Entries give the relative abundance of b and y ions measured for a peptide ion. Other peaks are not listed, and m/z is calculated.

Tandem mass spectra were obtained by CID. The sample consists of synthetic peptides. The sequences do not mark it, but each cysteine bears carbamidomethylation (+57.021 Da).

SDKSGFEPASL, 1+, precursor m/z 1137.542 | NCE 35
387.224 9 y4
418.193 2 b4
475.215 1 b5
516.266 3 y5
622.283 8 b6
720.356 2 y7
751.326 100 b7
807.388 7 y8
848.378 5 b8
919.416 29 b9
935.483 38 y9
1006.448 37 b10
1050.510 1 y10

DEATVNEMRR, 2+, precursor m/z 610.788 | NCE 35
175.119 1 y1
245.077 6 b2
316.114 2 b3
353.177 1 y5^2
402.711 2 y6^2
417.162 2 b4
453.235 3 y7^2
462.261 5 y3
488.753 39 y8^2
553.275 100 y9^2
591.303 1 y4
705.346 2 y5
759.316 1 b7
1046.457 6 b9

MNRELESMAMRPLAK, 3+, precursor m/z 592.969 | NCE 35
218.150 2 y2
358.218 2 y6^2
387.184 2 b6^2
393.736 5 y7^2
402.192 1 b3
428.287 6 y4
430.700 3 b7^2
459.257 5 y8^2
496.220 2 b8^2
502.773 22 y9^2
531.234 4 b4
567.294 7 y10^2
584.388 23 y5
623.836 3 y11^2
644.318 5 b5
675.310 16 b11^2
688.357 4 y12^2
715.428 17 y6
766.408 8 y13^2
773.361 15 b6
780.378 26 b13^2
786.465 21 y7
815.897 100 b14^2
823.429 2 y14^2
860.393 10 b7
917.506 3 y8
991.434 3 b8
1004.538 3 y9
1062.471 2 b9

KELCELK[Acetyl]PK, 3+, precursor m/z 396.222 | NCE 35
129.576 4 b2^2
147.113 4 y1
207.639 4 y3^2
244.166 58 y2
258.145 3 b2
264.181 14 y4^2
266.133 14 b4^2
328.703 4 y5^2
330.655 40 b5^2
371.229 23 b3
387.197 82 b6^2
408.718 6 y6^2
414.271 100 y3
465.260 4 y7^2
472.250 77 b7^2
520.776 4 b8^2
527.355 56 y4
529.781 4 y8^2
531.260 59 b4
656.398 19 y5
660.302 38 b5
773.386 2 b6

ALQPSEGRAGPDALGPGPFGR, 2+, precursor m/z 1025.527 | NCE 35
476.262 1 y4
570.793 2 y12^2
630.336 5 y6
684.363 1 y14^2
687.357 8 y7
712.873 12 y15^2
777.395 1 y16^2
800.441 3 y8
836.426 2 b18^2
839.437 7 b8
869.437 9 y18^2
871.478 100 y9
910.474 3 b9
933.466 1 y19^2
967.496 2 b10
986.505 2 y10
990.008 2 y20^2
1083.558 3 y11
1140.580 6 y12
1179.575 90 b12
1211.617 9 y13
1250.612 2 b13
1363.696 5 b14
1420.718 6 b15
1574.792 2 b17
1875.935 2 b20

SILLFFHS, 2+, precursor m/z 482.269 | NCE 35
201.123 25 b2
243.109 5 y2
269.126 1 y4^2
314.207 22 b3
382.211 19 y6^2
390.177 25 y3
427.292 35 b4
429.747 100 b7^2
438.753 25 y7^2
537.246 93 y4
574.360 10 b5
650.330 54 y5
721.428 1 b6
763.414 71 y6
858.487 5 b7

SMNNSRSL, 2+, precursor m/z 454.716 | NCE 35
219.134 35 y2
333.123 4 b3
345.653 13 b6^2
375.235 8 y3
389.169 22 b7^2
411.200 7 y7^2
447.166 24 b4
462.267 15 y4
534.198 3 b5
576.310 15 y5
690.299 100 b6
777.331 5 b7

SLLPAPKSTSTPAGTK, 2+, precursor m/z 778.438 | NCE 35
314.207 2 b3
411.260 1 b4
473.272 8 y5
482.297 2 b5
489.267 1 y10^2
537.793 27 y11^2
573.312 2 y12^2
574.320 1 y6
621.838 100 y13^2
661.352 2 y7
678.380 26 y14^2
734.922 2 y15^2
762.399 3 y8
849.431 10 y9
977.526 2 y10
1074.579 25 y11
1083.604 4 b11
1145.616 3 y12
1242.669 29 y13
1251.694 1 b13
1308.716 1 b14
1409.763 2 b15

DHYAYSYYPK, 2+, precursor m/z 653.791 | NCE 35
244.166 16 y2
253.093 36 b2
407.229 8 y3
416.156 32 b3
487.194 20 b4
570.292 8 y4
580.738 4 b9^2
596.277 44 y9^2
820.388 40 y6
891.425 64 y7
900.352 4 b7
1054.488 100 y8
1063.416 28 b8

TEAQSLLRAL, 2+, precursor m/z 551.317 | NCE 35
203.139 12 y2
231.098 15 b2
302.135 5 b3
359.240 28 y3
400.753 2 y7^2
430.193 8 b4
436.272 11 y8^2
450.251 27 b8^2
472.324 30 y4
485.769 100 b9^2
500.793 3 y9^2
517.225 5 b5
585.408 8 y5
630.309 8 b6
672.440 22 y6
743.393 13 b7
800.499 9 y7
871.536 24 y8
899.495 17 b8
970.532 11 b9

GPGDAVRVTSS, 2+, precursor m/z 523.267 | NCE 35
155.081 4 b2
193.082 20 y2
212.103 9 b3
294.130 11 y3
327.130 43 b4
360.206 4 y7^2
376.706 4 b8^2
393.198 7 y4
398.167 28 b5
417.719 7 y8^2
427.230 39 b9^2
446.230 33 y9^2
470.746 100 b10^2
494.757 26 y10^2
497.235 39 b6
549.299 87 y5
648.367 72 y6
653.337 33 b7
719.405 65 y7
752.405 50 b8
834.432 24 y8
853.453 87 b9
891.453 28 y9
940.485 7 b10

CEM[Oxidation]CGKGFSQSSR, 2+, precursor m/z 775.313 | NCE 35
262.151 5 y2
290.081 6 b2
349.183 13 y3
420.146 3 b7^2
437.116 13 b3
477.242 5 y4
493.680 2 b8^2
557.259 4 y10^2
564.274 33 y5
597.147 4 b4
601.225 2 b10^2
630.777 41 y11^2
654.168 8 b5
688.257 1 b12^2
695.298 4 y12^2
711.342 32 y6
768.363 100 y7
839.284 4 b7
896.458 19 y8
953.480 21 y9
986.353 11 b8
1073.385 3 b9
1113.511 24 y10
1201.443 8 b10
1260.546 4 y11
1288.475 1 b11
1375.508 5 b12

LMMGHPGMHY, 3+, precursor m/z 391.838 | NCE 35
182.081 2 y1
245.132 9 b2
302.631 3 y5^2
371.160 3 y6^2
376.172 2 b3
399.671 2 y7^2
465.191 100 y8^2
496.717 2 b9^2
530.712 15 y9^2
604.255 2 y5